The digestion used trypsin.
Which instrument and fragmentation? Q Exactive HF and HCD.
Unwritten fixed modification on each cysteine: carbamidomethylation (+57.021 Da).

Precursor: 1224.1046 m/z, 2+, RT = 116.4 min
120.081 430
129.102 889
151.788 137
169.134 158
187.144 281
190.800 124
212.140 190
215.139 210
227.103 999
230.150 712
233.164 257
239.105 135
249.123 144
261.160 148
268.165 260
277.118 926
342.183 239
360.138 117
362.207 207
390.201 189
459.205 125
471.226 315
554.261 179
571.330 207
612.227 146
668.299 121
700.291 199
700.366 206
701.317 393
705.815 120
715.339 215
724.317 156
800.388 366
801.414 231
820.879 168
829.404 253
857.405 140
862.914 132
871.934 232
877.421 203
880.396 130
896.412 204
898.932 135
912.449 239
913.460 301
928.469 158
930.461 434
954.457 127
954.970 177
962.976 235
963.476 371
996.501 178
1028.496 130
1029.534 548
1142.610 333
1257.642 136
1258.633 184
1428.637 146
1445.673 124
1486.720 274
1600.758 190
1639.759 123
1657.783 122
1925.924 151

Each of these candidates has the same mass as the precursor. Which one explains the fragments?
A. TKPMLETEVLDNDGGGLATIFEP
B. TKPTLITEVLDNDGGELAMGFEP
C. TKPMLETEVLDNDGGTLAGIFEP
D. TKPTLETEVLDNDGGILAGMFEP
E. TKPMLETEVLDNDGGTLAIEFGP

TKPMLETEVLDNDGGGLATIFEP (A). Number of matched b and y ions: 12 for A, 1 for B, 10 for C, 1 for D and 10 for E.

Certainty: near certain
Peak labels: b2 +TK (230.150); b5 +PML (571.330); b6 +E (700.366); b7 +T (801.414); b8 +E (930.461); b9 +V (1029.534); b10 +L (1142.610); b11 +D (1257.642); b13 +ND (1486.720); b15 +GG (1600.758); b16 +G (1657.783); b16^2+ (829.404); y2-18 (227.103); b2-18 (212.140); b8-18 (912.449); b16-18 (1639.759); b16-17^2+ (820.879); b17-17^2+ (877.421); b19-17 (1925.924); b19-18^2+ (962.976); b19-17^2+ (963.476); internal TI-28 (187.144); internal TI (215.139); internal IF-28 (233.164); internal FE-28 (249.123); internal IF (261.160); internal FE (277.118); internal PML (342.183); internal ETE (360.138); internal TIF (362.207); internal IFE (390.201); internal PMLE (471.226); internal PMLETE (701.317); imm(F) (120.081)